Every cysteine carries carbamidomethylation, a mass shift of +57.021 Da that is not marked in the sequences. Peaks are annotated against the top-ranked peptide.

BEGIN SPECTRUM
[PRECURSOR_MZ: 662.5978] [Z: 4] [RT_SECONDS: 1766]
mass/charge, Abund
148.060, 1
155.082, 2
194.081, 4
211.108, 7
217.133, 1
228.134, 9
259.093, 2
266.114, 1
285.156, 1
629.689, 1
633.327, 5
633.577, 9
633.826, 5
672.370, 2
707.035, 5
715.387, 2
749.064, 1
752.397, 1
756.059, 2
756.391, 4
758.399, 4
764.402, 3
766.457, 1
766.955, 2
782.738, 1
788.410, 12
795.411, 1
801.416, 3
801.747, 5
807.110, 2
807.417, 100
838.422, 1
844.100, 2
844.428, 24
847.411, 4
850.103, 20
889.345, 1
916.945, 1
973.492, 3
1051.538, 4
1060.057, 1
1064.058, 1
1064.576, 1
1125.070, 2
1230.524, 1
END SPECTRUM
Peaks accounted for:
y1 148.060
y7 889.345
y10 1230.524
y14 2+ 847.411
y18 2+ 1060.057
y18 3+ 707.035
y19 3+ 756.059
y20 3+ 788.410
y21 3+ 807.417
y22 3+ 850.103
b2 228.134
b3 285.156
y2-H2O 259.093
y15-NH3 2+ 916.945
y16-NH3 2+ 973.492
y18-NH3 2+ 1051.538
y19-NH3 2+ 1125.070
b2-NH3 211.108
internal-GP 155.082
y19 3+ M+1 756.391
Interpretation: VQGPFGVIRPPLRGQRPQEEEEE (90%)
Mods: none | Formula: C115H183N35O37 | Precursor mass error: +4.0 ppm | Share of listed intensity explained: 69% | Cleavages seen: 9 of 22 | Measured neutral mass: 2646.362 Da | Specificity: one end was not made by the enzyme | Order taken from the database: G6-R9, P10-R13, G14-R16, P17-E22

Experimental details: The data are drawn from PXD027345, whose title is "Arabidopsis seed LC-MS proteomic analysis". Origin (species): Arabidopsis thaliana. Sample conditions: strain: Columbia-0; material: germinating seeds; genotype: wild type; extract: total protein, chloroform/methanol precipitation, tryptic digest. Digestion protease: trypsin. How were the spectra acquired? On Q Exactive HF, using HCD.